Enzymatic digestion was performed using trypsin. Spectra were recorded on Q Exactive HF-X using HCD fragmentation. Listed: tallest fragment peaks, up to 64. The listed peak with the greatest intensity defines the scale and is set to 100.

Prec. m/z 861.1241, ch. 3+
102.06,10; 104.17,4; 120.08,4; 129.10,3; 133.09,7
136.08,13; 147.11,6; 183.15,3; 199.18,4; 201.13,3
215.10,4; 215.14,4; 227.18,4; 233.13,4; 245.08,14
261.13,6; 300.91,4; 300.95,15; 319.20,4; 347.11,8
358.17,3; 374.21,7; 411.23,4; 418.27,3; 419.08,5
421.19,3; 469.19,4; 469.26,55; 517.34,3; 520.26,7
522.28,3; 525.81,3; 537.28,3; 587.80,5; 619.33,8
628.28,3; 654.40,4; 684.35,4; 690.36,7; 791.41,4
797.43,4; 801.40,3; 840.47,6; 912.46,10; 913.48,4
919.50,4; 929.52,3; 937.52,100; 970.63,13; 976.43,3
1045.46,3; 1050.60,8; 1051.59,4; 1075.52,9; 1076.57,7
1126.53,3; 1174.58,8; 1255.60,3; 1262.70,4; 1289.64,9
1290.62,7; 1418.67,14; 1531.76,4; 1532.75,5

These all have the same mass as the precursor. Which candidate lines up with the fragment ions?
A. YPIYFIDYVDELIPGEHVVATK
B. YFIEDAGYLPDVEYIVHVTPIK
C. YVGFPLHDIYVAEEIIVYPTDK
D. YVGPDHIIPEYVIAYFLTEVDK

Answer: A

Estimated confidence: firm
Assignments: 102.06 = imm E | 120.08 = imm F | 129.10 = y1-18 | 136.08 = imm Y | 147.11 = y1 | 199.18 = int. LI-28 | 201.13 = y4-17^2+ | 215.10 = int. VD | 227.18 = int. LI | 233.13 = a2 | 245.08 = int. DE | 261.13 = b2 | 319.20 = y3 | 358.17 = int. DEL | 374.21 = b3 | 418.27 = y4 | 421.19 = int. PGEH | 469.26 = y9^2+ | 517.34 = y5 | 520.26 = int. PGEHV | 525.81 = y10^2+ | 537.28 = b4 | 619.33 = int. PGEHVV | 654.40 = y6 | 684.35 = b5 | 797.43 = b6 | 840.47 = y8 | 912.46 = b7 | 919.50 = y9-18 | 937.52 = y9 | 1050.60 = y10 | 1075.52 = b8 | 1174.58 = b9 | 1289.64 = b10 | 1418.67 = b11 | 1531.76 = b12 | 1532.75 = b12 isotope